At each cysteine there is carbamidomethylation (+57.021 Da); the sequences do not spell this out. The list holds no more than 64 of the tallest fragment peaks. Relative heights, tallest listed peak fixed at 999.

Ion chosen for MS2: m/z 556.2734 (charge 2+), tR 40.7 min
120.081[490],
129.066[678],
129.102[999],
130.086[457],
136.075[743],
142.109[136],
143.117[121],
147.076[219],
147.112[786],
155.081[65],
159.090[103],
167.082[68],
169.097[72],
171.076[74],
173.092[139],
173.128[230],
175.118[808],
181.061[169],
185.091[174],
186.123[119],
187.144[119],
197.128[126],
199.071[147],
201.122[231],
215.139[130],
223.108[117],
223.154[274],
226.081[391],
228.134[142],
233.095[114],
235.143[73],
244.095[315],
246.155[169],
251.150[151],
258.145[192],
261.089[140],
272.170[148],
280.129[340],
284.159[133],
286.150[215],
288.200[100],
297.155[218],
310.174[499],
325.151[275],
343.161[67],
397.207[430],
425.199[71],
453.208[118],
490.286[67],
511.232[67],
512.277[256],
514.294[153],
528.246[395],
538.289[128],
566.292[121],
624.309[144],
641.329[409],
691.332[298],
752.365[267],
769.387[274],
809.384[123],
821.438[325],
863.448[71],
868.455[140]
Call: ENVQLMSYK (prob. 99%)
Modifications: none; Theoretical neutral mass: 1110.5379 Da; Mass error: -5.1 ppm; Cleavages seen: 7 of 8; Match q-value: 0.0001; From protein: Nonsense-mediated mRNA decay factor SMG8 (Smg8, Q8VE18); Stretches of unproven order: E1-N2
Annotation:
y(1)-H2O	129.102
y(1)-NH3	130.086
Imm-Y	136.075
y(1)	147.112
b(2)-H2O	226.081
b(2)	244.095
y(2)	310.174
b(3)-H2O	325.151
b(3)	343.161
y(3)	397.207
b(4)-H2O	453.208
y(4)	528.246
b(5)-H2O	566.292
y(5)-NH3	624.309
y(5)	641.329
y(6)-NH3	752.365
y(6)	769.387
y(7)	868.455

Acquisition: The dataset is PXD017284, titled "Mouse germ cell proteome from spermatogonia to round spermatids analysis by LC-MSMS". Material from Mus musculus was analysed. Sample details: material: male germ cells; fraction: fraction 1. The peptides come from proteins digested with trypsin. MS2 spectra: HCD, acquired on Q Exactive HF.